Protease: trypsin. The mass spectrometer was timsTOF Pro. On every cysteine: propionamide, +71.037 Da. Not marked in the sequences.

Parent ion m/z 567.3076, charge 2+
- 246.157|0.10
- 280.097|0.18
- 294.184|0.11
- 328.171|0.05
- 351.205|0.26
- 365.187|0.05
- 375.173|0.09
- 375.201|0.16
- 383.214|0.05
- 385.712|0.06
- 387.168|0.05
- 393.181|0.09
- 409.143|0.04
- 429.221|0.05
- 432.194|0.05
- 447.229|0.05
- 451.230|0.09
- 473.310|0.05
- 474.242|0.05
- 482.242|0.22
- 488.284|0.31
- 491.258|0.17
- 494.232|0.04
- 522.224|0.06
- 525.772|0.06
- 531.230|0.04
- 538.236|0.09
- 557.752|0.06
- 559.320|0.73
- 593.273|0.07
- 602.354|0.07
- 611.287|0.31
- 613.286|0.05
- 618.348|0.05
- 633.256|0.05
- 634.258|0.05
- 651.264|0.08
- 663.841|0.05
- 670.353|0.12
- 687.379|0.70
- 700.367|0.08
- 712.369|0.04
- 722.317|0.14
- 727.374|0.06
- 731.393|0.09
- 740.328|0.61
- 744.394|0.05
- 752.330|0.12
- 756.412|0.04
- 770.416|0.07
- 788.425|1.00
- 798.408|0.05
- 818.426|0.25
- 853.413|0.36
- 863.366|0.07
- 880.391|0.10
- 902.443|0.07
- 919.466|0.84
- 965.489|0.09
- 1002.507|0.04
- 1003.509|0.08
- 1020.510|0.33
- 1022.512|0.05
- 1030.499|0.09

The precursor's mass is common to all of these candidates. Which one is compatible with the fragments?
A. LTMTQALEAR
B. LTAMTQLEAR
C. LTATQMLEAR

A
The counts of b and y ions that match are 9 for A, 5 for B and 5 for C.

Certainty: near certain, 99%
Explained peaks:
  246.157 y(2)
  328.171 b(3)-H2O
  375.201 y(3)
  385.712 y(7)-H2O²⁺
  429.221 b(4)-H2O
  432.194 int(MTQA)
  447.229 b(4)
  451.230 y(8)-H2O²⁺
  488.284 y(4)
  559.320 y(5)
  670.353 y(6)-NH3
  687.379 y(6)
  770.416 y(7)-H2O
  788.425 y(7)
  902.443 y(8)-NH3
  919.466 y(8)
  1002.507 y(9)-H2O
  1020.510 y(9)